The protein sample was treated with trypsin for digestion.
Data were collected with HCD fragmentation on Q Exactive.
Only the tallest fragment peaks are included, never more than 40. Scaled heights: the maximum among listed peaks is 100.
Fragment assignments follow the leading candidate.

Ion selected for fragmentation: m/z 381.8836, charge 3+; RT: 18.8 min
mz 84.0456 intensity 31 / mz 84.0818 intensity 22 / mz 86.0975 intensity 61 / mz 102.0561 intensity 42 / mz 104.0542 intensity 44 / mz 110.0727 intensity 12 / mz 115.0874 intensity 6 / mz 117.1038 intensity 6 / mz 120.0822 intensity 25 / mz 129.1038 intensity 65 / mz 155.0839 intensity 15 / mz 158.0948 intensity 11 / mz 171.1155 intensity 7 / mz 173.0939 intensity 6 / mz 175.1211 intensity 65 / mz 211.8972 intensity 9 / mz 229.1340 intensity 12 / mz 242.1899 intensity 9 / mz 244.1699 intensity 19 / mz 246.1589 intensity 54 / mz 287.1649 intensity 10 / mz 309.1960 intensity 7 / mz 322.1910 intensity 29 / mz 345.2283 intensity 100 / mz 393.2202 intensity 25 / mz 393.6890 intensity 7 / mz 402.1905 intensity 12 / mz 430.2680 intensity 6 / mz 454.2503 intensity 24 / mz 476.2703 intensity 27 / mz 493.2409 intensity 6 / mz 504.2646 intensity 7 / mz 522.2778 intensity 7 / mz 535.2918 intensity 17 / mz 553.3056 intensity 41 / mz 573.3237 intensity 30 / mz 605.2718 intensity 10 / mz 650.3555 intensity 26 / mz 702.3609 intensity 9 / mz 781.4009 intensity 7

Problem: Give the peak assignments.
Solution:
m/z 175.1211: y1 +R
m/z 246.1589: y2 +A
m/z 345.2283: y3 +V
m/z 476.2703: y4 +M
m/z 573.3237: y5 +P
m/z 287.1649: y5(2+)
m/z 158.0948: y1-NH3
m/z 229.1340: y2-NH3
m/z 553.3056: b5-H2O
m/z 650.3555: b6-H2O
m/z 781.4009: b7-H2O
m/z 102.0561: a1
m/z 173.0939: a2
m/z 171.1155: internal VA
m/z 242.1899: internal LK
m/z 84.0456: immonium E-H2O
m/z 84.0818: immonium K-NH3
m/z 86.0975: immonium L/I
m/z 104.0542: immonium M

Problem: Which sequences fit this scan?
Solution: EALKEPMVAR
Certainty: 0.99

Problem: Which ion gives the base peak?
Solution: mz=345.2283; ion=y3; description=the last 3 residues (VAR), charge 1+

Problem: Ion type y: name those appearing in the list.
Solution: y1, y2, y3, y4 and y5.